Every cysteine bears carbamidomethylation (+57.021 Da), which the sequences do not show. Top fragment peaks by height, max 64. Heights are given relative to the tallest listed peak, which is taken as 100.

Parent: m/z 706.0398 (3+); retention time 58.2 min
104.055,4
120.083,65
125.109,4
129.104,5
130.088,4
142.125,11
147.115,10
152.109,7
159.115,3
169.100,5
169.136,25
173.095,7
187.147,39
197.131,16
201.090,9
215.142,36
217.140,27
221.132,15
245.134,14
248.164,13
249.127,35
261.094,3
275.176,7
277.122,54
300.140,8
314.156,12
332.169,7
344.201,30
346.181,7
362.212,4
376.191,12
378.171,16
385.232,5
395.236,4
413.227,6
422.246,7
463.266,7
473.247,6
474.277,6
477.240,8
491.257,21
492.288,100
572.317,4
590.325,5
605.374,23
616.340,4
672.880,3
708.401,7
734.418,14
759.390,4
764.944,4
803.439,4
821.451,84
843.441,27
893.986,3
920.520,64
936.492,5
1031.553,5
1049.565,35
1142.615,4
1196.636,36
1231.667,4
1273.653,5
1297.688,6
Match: IMSVPAMIMDHQQVIFGAK, good, 90%
Calculated mass: 2115.0679 Da
Precursor error: +14.0 ppm
Bond coverage: 9 of 18
Order not shown by the fragments: I1-M2, P5-A6, M7-I8, D10-I15, G17-A18
What each peak is: [(120.083, "imm. F"), (843.441, "y15(2+)"), (217.140, "a2"), (245.134, "b2"), (314.156, "b3-H2O"), (147.115, "y1"), (300.140, "PAM internal"), (275.176, "y3"), (422.246, "y4"), (332.169, "b3"), (413.227, "b4-H2O"), (936.492, "y17(2+)"), (129.104, "y1-H2O"), (1273.653, "y11"), (104.055, "imm. M"), (1142.615, "y10"), (130.088, "y1-NH3"), (759.390, "y13(2+)")]
Further peaks fit a co-eluting peptide: LTFEVSELPFTK, charge 2, m/z 705.89; its peaks: b2 215.142, y2 248.164, b3 362.212, y3 395.236, b4 491.257, y4 492.288, b5 590.325, y5 605.374, y6 734.418, y7 821.451, y8 920.520, y9 1049.565, y10 1196.636, y11 1297.688

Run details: Experimental condition: material: bacterial cells; medium: meat simulation medium; time: exponential growth phase. The proteins were cleaved with trypsin. MS/MS on Q Exactive HF-X, fragmentation by HCD.